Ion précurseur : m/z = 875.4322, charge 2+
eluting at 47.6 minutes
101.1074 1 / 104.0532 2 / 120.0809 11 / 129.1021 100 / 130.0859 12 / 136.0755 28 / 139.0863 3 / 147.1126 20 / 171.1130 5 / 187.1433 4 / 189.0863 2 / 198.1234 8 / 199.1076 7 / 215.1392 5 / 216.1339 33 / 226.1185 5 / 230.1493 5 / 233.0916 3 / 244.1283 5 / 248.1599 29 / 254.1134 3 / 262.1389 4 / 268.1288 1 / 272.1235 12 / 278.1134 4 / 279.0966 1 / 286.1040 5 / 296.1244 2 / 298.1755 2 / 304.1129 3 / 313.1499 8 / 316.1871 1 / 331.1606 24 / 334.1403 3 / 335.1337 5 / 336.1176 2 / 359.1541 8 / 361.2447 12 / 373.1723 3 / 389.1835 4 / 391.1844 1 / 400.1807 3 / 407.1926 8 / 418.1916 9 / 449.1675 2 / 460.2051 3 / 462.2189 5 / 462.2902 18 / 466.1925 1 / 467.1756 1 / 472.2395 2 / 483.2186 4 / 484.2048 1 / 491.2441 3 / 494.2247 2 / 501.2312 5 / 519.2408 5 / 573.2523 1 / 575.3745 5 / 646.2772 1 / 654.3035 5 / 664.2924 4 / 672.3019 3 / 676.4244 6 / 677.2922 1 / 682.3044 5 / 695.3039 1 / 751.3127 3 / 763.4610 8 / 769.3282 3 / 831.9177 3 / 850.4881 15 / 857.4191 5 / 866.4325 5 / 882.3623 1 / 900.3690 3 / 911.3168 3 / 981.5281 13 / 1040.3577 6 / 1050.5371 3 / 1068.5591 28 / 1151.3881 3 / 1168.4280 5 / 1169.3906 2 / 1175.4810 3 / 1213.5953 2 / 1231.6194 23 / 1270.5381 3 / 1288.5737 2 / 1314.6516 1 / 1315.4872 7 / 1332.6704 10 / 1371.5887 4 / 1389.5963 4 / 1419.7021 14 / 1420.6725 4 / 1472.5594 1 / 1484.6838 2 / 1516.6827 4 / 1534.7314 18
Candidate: SKDSTYSMSSTLTLTK
Probability: 99%
Mods: none
Chemical formula: C73H124N18O29S
Calculated monoisotopic mass: 1748.8502 Da
Explained intensity: 75%
Cleavages seen: 15 of 15
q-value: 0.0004
Stretches of unproven order: none
Labelled peaks:
imm K	101.1074
imm M	104.0532
y1-H2O	129.1021
y1-NH3	130.0859
imm Y	136.0755
y1	147.1126
int(TL-CO)	187.1433
int(ST)	189.0863
b2-H2O	198.1234
b2-NH3	199.1076
int(TL)	215.1392
b2	216.1339
y2-H2O	230.1493
int(KD)	244.1283
y2	248.1599
int(DST-H2O)	286.1040
int(TLT-H2O)	298.1755
int(DST)	304.1129
b3-H2O	313.1499
int(TLT)	316.1871
b3	331.1606
y3	361.2447
b4-H2O	400.1807
b4	418.1916
y4	462.2902
int(DSTY)	467.1756
a5	491.2441
b5-H2O	501.2312
b5	519.2408
y5	575.3745
b6-H2O	664.2924
y6	676.4244
b6	682.3044
b13(2+)	695.3039
y7	763.4610
b7	769.3282
y15(2+)	831.9177
y8	850.4881
prec-H2O(2+)	866.4325
b8-H2O	882.3623
b8	900.3690
y9	981.5281
y10-H2O	1050.5371
y10	1068.5591
b11	1175.4810
y11	1231.6194
b12	1288.5737
y12-H2O	1314.6516
y12	1332.6704
y13	1419.7021
b14-H2O	1484.6838
y14	1534.7314

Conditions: Proteolysis was carried out with trypsin. Instrument: orbitrap; fragmentation: HCD.